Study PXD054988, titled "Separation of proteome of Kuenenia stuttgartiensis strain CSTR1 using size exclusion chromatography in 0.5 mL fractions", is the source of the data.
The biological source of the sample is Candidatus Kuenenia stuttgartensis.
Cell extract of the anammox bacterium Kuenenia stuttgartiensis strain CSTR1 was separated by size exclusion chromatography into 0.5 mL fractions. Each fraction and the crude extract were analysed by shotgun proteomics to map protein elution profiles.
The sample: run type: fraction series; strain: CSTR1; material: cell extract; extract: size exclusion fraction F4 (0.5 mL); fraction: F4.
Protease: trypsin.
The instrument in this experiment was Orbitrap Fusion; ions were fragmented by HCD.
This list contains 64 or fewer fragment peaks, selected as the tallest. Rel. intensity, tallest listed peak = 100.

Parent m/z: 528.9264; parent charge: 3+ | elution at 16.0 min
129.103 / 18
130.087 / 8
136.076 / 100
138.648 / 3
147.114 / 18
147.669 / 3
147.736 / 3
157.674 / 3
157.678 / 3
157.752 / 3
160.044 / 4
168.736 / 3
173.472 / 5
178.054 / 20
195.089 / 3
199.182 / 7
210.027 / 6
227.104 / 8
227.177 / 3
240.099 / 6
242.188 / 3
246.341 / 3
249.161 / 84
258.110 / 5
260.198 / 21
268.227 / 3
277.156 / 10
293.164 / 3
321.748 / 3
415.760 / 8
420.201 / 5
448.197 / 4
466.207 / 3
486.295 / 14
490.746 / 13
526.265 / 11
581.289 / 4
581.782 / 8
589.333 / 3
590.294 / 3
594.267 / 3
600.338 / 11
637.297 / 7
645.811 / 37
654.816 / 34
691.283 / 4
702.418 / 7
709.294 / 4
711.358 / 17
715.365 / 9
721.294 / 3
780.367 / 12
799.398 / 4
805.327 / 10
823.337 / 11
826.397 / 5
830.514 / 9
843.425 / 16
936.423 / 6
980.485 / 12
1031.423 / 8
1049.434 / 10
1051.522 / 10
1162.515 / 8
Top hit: YIEQAHQDNPEIK 0.99
Modified residues: none; Monoisotopic mass: 1583.7580 Da; Explained intensity: 70%; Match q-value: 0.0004; Protein match: Putative Xaa-Pro aminopeptidase (X-Pro aminopeptidase aminopeptidase P II) (pepP, Q1Q0S3)
Assignments:
- 129.103: y1-H2O
- 130.087: y1-NH3
- 136.076: imm Y
- 147.114: y1
- 227.104: int PE
- 240.099: int EQ-H2O
- 242.188: y2-H2O
- 249.161: a2
- 258.110: int EQ
- 260.198: y2
- 277.156: b2
- 466.207: int EQAH
- 486.295: y4
- 490.746: y8 2+
- 526.265: y9 2+
- 581.289: y10-H2O 2+
- 581.782: y10-NH3 2+
- 590.294: y10 2+
- 600.338: y5
- 645.811: y11-H2O 2+
- 654.816: y11 2+
- 711.358: y12 2+
- 715.365: y6
- 826.397: y7-NH3
- 843.425: y7
- 980.485: y8
- 1051.522: y9